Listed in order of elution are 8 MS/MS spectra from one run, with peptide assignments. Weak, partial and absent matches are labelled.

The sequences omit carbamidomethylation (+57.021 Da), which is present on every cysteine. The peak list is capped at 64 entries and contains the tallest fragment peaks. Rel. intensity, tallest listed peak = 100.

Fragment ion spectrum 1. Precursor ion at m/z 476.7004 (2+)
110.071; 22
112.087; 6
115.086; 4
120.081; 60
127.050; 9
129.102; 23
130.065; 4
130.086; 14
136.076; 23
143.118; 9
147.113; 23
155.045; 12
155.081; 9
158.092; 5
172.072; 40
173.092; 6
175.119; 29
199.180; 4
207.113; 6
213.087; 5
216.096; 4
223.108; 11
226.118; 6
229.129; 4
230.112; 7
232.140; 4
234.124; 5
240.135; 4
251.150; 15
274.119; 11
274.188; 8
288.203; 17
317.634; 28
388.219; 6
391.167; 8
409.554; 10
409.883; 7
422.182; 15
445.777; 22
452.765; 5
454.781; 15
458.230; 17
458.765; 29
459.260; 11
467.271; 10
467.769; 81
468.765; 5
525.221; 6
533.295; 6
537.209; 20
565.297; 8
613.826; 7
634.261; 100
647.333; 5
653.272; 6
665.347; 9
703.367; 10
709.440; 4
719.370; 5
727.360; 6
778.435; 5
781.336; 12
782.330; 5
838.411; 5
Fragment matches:
112.087 → imm. R-17
120.081 → imm. F
155.045 → b2-17
158.092 → y1-17
172.072 → b2
175.119 → y1
317.634 → y5^2+
391.167 → y6^2+
422.182 → y3
537.209 → y4
634.261 → y5
781.336 → y6
Top candidate: GNFPDSCR (99%)
Chemical formula: C38H57N13O14S
Order not fixed by the main ion series: G1-N2, S6-C7

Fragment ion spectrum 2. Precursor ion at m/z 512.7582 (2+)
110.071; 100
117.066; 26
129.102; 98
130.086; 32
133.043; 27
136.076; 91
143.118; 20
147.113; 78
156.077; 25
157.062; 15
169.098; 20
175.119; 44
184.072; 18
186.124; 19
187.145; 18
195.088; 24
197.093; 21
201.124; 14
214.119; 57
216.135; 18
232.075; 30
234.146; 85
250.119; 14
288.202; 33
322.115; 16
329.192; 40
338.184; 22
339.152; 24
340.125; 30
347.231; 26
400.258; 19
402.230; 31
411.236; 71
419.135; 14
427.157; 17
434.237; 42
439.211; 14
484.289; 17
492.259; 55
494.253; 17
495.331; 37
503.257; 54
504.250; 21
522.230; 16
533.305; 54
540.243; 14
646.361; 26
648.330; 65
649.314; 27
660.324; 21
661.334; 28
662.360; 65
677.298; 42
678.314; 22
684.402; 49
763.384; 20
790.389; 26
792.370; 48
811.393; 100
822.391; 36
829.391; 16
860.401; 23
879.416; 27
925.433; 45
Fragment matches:
136.076 → imm. Y
175.119 → y1
186.124 → a2
197.093 → b2-17
214.119 → b2
434.237 → y4
504.250 → p-17^2+
533.305 → y5
648.330 → y6
811.393 → y7
925.433 → y8
Top candidate: VNYDVTSAR (99%)
Chemical formula: C43H69N13O16
Order not fixed by the main ion series: T6-A8

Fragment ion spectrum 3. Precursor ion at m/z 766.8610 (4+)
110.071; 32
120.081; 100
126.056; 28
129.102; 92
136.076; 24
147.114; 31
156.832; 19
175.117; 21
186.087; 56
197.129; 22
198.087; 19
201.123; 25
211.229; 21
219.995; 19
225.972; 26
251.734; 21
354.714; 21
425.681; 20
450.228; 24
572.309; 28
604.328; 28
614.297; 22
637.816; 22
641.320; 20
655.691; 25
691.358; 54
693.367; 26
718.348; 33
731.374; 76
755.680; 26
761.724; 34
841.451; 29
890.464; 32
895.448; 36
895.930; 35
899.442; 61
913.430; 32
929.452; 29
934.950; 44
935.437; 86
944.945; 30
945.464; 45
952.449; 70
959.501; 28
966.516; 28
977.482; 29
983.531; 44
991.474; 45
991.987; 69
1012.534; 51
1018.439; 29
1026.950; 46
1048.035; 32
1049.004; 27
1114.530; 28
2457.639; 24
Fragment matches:
110.071 → imm. H
120.081 → imm. F
129.102 → y1-18
147.114 → y1
450.228 → b8^2+
604.328 → y5
637.816 → b11^2+
691.358 → y6
899.442 → b8
934.950 → b16^2+
952.449 → y8
991.474 → b17^2+
1012.534 → b9
1018.439 → y17-17^2+
1026.950 → y17^2+
Top candidate: VKQEVGEELFDEAHEQLMNM[Oxidation]SSLQEK (80%); VKQEVGEELFDEAHEQLM[Oxidation]NMSSLQEK (10%)

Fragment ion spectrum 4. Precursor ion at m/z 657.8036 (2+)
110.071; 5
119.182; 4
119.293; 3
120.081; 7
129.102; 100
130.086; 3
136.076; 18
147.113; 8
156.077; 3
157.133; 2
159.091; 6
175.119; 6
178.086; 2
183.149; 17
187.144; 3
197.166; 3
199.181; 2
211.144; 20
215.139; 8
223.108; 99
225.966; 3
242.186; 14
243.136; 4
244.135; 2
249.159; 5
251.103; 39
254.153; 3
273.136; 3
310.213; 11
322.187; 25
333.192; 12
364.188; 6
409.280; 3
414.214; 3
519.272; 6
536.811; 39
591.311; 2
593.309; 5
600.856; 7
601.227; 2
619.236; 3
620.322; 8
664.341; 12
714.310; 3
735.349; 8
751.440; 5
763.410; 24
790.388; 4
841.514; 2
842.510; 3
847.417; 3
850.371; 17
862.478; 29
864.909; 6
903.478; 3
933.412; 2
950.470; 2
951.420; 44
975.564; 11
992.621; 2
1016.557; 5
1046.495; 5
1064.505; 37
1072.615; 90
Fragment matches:
129.102 → y1-18
130.086 → y1-17
136.076 → imm. Y
147.113 → y1
159.091 → imm. W
223.108 → a2
251.103 → b2
333.192 → y2
364.188 → b3
519.272 → y3
620.322 → y4
735.349 → y5
850.371 → y6
933.412 → y7-18
951.420 → y7
1046.495 → y8-18
1064.505 → y8
Top candidate: SYLTDDTWWK (99%)
Chemical formula: C62H83N13O19
Order not fixed by the main ion series: S1-Y2

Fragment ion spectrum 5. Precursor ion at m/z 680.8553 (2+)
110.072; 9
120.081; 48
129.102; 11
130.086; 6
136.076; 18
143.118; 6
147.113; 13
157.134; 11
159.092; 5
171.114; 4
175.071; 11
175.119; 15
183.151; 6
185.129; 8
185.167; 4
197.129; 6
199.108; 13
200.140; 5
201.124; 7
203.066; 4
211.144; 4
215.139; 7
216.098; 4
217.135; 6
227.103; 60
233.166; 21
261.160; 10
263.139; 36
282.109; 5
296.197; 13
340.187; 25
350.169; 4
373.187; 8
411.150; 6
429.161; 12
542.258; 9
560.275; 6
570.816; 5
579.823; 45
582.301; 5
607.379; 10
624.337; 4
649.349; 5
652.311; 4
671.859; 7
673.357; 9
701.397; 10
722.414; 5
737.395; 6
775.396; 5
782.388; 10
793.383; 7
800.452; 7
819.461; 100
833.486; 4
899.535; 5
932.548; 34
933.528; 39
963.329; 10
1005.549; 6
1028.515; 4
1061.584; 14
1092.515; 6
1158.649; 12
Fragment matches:
120.081 → imm. F
129.102 → y1-18
130.086 → y1-17
147.113 → y1
175.071 → a2
183.151 → internal LP-28
199.108 → internal PE-28
201.124 → internal SL
203.066 → b2
211.144 → internal LP
227.103 → internal PE
282.109 → b3-18
340.187 → internal PEL
411.150 → b4-18
429.161 → b4
560.275 → internal PDFSL
570.816 → y10-18^2+
579.823 → y10^2+
607.379 → y5
671.859 → p-18^2+
673.357 → internal PDFSLL
722.414 → y6
819.461 → y7
932.548 → y8
1061.584 → y9
1158.649 → y10
Top candidate: DSPELPDFSLLK (99%)
Chemical formula: C62H97N13O21
Order not fixed by the main ion series: D1-S2, F8-L11

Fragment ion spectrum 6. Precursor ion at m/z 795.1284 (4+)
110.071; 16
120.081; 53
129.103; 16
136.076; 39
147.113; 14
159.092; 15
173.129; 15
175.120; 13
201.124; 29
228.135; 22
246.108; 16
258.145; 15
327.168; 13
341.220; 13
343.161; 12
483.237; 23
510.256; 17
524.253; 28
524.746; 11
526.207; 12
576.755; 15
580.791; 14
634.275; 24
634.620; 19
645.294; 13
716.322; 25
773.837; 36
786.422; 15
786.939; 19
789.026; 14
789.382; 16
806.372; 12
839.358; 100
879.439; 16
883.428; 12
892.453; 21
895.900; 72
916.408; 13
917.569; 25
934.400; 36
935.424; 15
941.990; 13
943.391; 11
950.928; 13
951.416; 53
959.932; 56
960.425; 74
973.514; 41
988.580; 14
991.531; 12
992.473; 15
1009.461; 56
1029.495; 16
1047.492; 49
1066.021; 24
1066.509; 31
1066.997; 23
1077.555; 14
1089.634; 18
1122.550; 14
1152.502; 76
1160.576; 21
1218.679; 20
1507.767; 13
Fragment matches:
110.071 → imm. H
159.092 → imm. W
173.129 → internal TV-28
175.120 → y1
201.124 → internal TV
228.135 → internal VQ
246.108 → b3
258.145 → internal GTV
327.168 → b4-18
341.220 → internal LVQ
483.237 → y4
576.755 → y10^2+
645.294 → y11^2+
716.322 → y13^2+
773.837 → y14^2+
839.358 → y15^2+
895.900 → y16^2+
916.408 → b8-18
934.400 → b8
950.928 → y17-18^2+
951.416 → y17-17^2+
959.932 → y17^2+
1009.461 → y18^2+
1029.495 → b9-18
1047.492 → b9
1122.550 → y20^2+
1152.502 → y10
1160.576 → b10
Top candidate: SGTVWM[Oxidation]QQILVQIMDAAHPEQAEDGHNR (90%)
Chemical formula: C134H209N41O45S2
Order not fixed by the main ion series: S1-T3, V4-Q8, P19-D24, G25-N27

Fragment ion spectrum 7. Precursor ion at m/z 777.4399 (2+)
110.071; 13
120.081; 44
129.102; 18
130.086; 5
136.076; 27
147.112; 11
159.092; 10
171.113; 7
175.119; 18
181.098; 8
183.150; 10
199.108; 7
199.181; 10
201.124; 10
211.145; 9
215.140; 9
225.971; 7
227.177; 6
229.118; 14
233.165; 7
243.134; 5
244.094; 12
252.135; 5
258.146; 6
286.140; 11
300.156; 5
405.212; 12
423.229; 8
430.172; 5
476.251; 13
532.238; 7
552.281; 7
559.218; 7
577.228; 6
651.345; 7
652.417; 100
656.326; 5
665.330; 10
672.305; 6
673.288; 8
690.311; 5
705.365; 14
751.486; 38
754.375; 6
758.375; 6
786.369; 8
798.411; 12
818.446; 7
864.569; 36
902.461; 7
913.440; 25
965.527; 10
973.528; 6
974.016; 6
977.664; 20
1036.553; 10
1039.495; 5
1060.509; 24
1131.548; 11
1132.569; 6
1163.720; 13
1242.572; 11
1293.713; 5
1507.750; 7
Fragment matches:
120.081 → imm. F
175.119 → y1
199.181 → internal LL-28
215.140 → internal EL-28
227.177 → internal LL
243.134 → internal EL
244.094 → b2
300.156 → internal GEL
430.172 → b4-18
559.218 → b5-18
577.228 → b5
652.417 → y6
672.305 → b6-18
673.288 → b6-17
690.311 → b6
751.486 → y7
786.369 → b7-17
864.569 → y8
902.461 → b8
977.664 → y9
1163.720 → y11
Top candidate: ENFGELLVPPVLAR (99%)
Chemical formula: C72H116N18O20
Order not fixed by the main ion series: E1-N2, G4-E5, P9-A13

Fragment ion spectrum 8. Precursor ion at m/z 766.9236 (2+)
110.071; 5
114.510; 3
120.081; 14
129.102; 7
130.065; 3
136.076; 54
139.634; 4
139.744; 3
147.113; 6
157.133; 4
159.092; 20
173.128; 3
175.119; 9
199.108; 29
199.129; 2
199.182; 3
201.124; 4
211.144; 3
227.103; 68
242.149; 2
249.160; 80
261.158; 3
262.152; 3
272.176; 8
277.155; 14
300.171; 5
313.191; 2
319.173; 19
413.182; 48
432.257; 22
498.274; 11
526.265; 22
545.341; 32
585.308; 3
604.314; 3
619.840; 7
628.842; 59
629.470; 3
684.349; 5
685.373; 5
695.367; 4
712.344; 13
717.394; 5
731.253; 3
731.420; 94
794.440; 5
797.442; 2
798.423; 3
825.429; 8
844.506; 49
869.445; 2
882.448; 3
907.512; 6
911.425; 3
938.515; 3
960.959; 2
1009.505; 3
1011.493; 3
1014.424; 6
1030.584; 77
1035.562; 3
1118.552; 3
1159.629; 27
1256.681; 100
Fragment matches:
136.076 → imm. Y
159.092 → imm. W
175.119 → y1
199.108 → internal PE-28
211.144 → internal IP
227.103 → internal PE
249.160 → a2
262.152 → y2
272.176 → internal WI-28
277.155 → b2
300.171 → internal WI
319.173 → y3
413.182 → internal PEW
432.257 → y4
526.265 → internal IPEW
545.341 → y5
619.840 → y10-18^2+
628.842 → y10^2+
712.344 → internal PEWIW
731.420 → y6
825.429 → internal PEWIWI
844.506 → y7
1030.584 → y8
1159.629 → y9
1256.681 → y10
Top candidate: YIPEWIWILGSR (90%)
Chemical formula: C76H109N17O17
Order not fixed by the main ion series: Y1-I2

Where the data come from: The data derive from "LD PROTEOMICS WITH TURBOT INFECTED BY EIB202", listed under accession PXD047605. Source organism: Scophthalmus maximus. Conditions of this sample: material: liver lipid droplets; time: 48 hours post-injection; treatment: PBS injection (control). Proteins were cut into peptides with trypsin. Setup: Q Exactive HF, HCD.